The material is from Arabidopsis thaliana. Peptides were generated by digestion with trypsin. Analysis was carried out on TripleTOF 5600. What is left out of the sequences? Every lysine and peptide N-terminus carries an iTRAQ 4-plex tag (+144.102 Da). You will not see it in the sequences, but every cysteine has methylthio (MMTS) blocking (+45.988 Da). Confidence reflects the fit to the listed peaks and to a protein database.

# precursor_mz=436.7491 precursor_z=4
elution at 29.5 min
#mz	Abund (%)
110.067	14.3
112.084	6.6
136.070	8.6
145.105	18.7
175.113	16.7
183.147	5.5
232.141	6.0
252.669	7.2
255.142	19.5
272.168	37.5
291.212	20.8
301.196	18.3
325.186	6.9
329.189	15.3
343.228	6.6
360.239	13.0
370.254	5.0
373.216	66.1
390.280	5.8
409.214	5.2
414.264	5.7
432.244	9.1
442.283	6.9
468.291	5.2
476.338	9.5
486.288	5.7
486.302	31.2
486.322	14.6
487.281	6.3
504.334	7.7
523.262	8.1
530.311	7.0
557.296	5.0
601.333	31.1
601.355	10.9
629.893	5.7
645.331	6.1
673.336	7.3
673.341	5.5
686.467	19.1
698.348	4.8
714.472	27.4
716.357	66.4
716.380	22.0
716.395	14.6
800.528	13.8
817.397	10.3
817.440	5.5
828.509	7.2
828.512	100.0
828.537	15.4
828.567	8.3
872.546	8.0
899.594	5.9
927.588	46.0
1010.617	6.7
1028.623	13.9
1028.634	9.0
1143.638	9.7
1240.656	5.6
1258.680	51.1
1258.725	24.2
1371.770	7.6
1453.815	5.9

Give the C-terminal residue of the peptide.
That is arginine (R).

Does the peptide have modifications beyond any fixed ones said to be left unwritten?
No, nothing to report.

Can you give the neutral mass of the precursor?
With 1.00728 as the proton mass, (m/z − 1.00728) × 4 = 1742.967 Da.

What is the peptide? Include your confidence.
SKPINVTDDITPR (0.99)

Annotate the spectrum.
b1 = 232.141, b2^2 = 252.669, y2-17 = 255.142, y2 = 272.168, b3^2 = 301.196, int(PIN) = 325.186, int(KP) = 370.254, y3 = 373.216, y7^2 = 409.214, precursor-18^4 = 432.244, y4-18 = 468.291, a2 = 476.338, y4 = 486.302, b2-18 = 486.322, b2 = 504.334, y5 = 601.333, y6-18 = 698.348, b4 = 714.472, y6 = 716.357, y7 = 817.397, b5 = 828.512, a6 = 899.594, b6 = 927.588, b7-18 = 1010.617, b7 = 1028.634, y11 = 1240.656, b9 = 1258.680, b10 = 1371.770

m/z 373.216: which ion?
That's y3 at m/z 373.216, in other words the last 3 residues (TPR), charge 1+.

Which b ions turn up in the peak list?
b1, b2, b3, b4, b5, b6, b7, b9 and b10.

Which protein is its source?
(thale cress) hypothetical protein (AT9943_LOCUS11040, A0A7G2EQ69), residues 67 to 79 (other genes whose proteins hold it: 4).